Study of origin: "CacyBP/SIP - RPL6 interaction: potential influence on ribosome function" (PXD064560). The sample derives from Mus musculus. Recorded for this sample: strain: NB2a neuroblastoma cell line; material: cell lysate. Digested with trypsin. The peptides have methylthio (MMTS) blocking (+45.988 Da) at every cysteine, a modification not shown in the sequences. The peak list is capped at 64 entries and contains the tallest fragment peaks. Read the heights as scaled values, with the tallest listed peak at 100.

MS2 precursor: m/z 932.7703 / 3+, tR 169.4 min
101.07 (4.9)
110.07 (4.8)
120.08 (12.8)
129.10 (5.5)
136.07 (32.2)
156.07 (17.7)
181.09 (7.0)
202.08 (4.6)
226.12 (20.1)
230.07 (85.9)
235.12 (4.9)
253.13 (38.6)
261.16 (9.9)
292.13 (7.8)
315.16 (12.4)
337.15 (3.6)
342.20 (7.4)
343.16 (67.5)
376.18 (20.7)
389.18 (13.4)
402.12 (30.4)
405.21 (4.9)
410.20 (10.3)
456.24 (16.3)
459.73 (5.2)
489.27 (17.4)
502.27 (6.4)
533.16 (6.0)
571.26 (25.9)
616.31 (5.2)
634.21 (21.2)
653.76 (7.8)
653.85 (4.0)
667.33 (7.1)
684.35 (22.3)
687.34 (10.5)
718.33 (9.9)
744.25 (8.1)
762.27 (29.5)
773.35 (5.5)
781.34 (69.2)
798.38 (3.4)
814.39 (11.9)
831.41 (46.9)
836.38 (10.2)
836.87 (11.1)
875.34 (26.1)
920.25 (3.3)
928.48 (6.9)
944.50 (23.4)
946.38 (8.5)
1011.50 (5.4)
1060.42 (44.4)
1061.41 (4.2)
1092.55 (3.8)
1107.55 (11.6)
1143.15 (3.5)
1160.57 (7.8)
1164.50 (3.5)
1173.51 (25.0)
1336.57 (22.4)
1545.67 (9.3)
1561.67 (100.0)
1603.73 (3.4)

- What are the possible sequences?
  DNIIDLFLYQPQYLNAIQTMCPH, very strong, 99%

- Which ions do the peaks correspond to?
  Imm-Q = 101.07, Imm-F = 120.08, Imm-Y = 136.07, y1 = 156.07, a2 = 202.08, internal QP = 226.12, b2 = 230.07, y2-H2O = 235.12, y2 = 253.13, internal LF = 261.16, internal YQ = 292.13, a3 = 315.16, internal IID = 342.20, b3 = 343.16, internal DLF = 376.18, internal YQP = 389.18, y3 = 402.12, internal LYQ = 405.21, b4 = 456.24, internal IDLF = 489.27, y4 = 533.16, b5 = 571.26, y5 = 634.21, b6-NH3 = 667.33, b6 = 684.35, y6-H2O = 744.25, y6 = 762.27, y13++ = 781.34, b7-NH3 = 814.39, b7 = 831.41, y7 = 875.34, b8 = 944.50, y8 = 946.38, y9 = 1060.42, b9 = 1107.55, y10 = 1173.51, y11 = 1336.57, y13 = 1561.67

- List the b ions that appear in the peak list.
  b2, b3, b4, b5, b6, b7, b8 and b9.

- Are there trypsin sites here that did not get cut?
  There are none.